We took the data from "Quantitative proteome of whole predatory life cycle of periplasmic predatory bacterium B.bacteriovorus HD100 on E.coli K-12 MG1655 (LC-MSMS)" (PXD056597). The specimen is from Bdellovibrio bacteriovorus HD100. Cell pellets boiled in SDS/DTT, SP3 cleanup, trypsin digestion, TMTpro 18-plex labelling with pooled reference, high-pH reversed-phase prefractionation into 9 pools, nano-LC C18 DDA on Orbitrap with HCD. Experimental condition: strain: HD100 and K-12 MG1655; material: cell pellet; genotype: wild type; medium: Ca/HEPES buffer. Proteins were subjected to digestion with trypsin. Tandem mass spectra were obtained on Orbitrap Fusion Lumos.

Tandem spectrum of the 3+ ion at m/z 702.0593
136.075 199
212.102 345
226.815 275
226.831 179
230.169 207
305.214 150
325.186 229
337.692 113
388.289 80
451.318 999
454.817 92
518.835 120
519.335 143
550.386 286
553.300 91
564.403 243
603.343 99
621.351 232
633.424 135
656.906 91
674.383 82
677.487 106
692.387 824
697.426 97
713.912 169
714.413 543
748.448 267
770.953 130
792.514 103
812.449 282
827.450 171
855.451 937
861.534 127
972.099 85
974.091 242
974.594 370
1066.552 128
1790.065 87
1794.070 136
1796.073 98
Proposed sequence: [+304.2071]-GGTTAYPNLLDM[+15.9949]VK[+304.2071]
Confidence in the match: 0.99
Explained intensity: 59% | Taxon: Bdellovibrio bacteriovorus | Observed mass: 2103.156 Da | Residues whose order the peaks leave open: G1-T4, P7-N8
Labelled peaks: 451.318 [y1], 855.451 [b6], 692.387 [b5], 212.102 [internal-PN], 550.386 [y2], 812.449 [y4], 748.448 [y4-CH4SO], 621.351 [b4], 325.186 [internal-PNL], 136.075 [imm. Y], 305.214 [intact tag], 633.424 [y3-CH4SO], 1066.552 [b8], 861.534 [y5-CH4SO], 603.343 [b4-H2O], 697.426 [y3], 553.300 [internal-PNLLD], 674.383 [b5-H2O]